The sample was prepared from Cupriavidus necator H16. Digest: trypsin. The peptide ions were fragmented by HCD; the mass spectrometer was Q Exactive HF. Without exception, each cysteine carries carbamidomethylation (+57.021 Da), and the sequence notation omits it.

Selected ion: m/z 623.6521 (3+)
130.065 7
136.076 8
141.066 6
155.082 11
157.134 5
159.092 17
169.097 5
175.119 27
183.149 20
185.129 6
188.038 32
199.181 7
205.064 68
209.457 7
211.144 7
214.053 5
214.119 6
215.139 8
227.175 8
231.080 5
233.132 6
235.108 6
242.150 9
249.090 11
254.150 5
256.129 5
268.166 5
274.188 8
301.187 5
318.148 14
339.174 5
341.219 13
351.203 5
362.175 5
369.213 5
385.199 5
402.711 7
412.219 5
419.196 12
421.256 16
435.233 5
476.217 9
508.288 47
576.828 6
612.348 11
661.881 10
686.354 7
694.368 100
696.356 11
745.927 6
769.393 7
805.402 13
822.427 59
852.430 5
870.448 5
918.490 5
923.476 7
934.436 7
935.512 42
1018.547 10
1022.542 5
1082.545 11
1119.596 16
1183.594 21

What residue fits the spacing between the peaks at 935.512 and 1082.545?
That is a gap of 147.033, so it matches methionine (M) with oxidation (residue mass 147.035).

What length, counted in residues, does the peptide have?
It contains 16 residues.

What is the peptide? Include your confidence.
GM(ox)LTGPITM(ox)LQWSFVR, probability 0.99

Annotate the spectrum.
b2-CH4SO+ 141.07
GP internal 155.08
imm(W) 159.09
y1+ 175.12
PI-CO internal 183.15
b2+ 205.06
PI internal 211.14
LT internal 215.14
TM(ox)-H2O internal 231.08
SF internal 235.11
LQ internal 242.15
TM(ox) internal 249.09
b3-CH4SO+ 254.15
TGP internal 256.13
GPI internal 268.17
y2+ 274.19
b3+ 318.15
y5-NH3++ 339.17
M(ox)LT internal 362.18
LTGP internal 369.21
y6-H2O++ 402.71
b5-CH4SO+ 412.22
b4+ 419.20
y3+ 421.26
b5+ 476.22
y4+ 508.29
b7+ 686.35
y5+ 694.37
b8-H2O+ 769.39
y6-NH3+ 805.40
y6+ 822.43
y7-NH3+ 918.49
b9+ 934.44
y7+ 935.51
y8-CH4SO+ 1018.55
y8+ 1082.55
y9-CH4SO+ 1119.60
y9+ 1183.59

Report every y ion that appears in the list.
y1, y2, y3, y4, y5, y6, y7, y8 and y9.

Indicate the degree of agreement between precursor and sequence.
The error is +1.1 ppm, given a calculated m/z of 623.6514.

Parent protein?
5-methyltetrahydropteroyltriglutamate--homocysteine methyltransferase (metE, Q0K0V6), residues 551 to 566.

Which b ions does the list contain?
b2, b3, b4, b5, b7 and b9.